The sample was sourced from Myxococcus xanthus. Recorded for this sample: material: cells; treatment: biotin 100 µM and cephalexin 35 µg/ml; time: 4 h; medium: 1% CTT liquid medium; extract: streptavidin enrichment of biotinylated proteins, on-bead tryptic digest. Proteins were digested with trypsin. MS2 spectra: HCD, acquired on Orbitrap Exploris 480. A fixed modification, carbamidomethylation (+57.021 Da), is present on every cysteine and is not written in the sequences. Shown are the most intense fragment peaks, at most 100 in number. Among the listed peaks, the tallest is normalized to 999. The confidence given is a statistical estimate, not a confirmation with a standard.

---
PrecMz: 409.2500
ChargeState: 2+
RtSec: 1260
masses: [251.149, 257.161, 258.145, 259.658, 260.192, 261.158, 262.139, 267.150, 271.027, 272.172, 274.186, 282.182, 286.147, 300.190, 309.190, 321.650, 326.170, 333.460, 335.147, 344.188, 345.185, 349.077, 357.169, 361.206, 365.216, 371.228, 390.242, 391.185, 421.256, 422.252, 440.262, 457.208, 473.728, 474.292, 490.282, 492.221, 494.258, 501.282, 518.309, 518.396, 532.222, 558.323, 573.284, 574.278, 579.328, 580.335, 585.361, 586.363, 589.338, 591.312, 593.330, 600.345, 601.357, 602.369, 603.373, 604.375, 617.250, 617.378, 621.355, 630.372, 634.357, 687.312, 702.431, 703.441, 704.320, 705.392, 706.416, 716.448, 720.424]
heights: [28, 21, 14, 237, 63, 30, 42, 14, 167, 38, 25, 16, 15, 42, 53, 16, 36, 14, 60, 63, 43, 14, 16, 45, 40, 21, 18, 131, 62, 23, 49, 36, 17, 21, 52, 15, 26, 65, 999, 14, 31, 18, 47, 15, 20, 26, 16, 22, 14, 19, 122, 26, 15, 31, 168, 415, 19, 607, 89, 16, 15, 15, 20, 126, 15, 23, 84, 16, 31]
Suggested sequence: TVVPFVR
Probability: 99%
Other contenders: none found
Matched intensity: 46%; Bond coverage: 5 of 6; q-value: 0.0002; Neutral mass: 816.485 Da; Residues the ladder does not order: V6-R7
Marked peaks: 251.149 y4-NH3++, 257.161 y2-NH3, 259.658 y4++, 274.186 y2, 282.182 b3-H2O, 300.190 b3, 309.190 y5++, 421.256 y3, 501.282 y4-NH3, 518.309 y4, 600.345 y5-NH3, 617.378 y5, 716.448 y6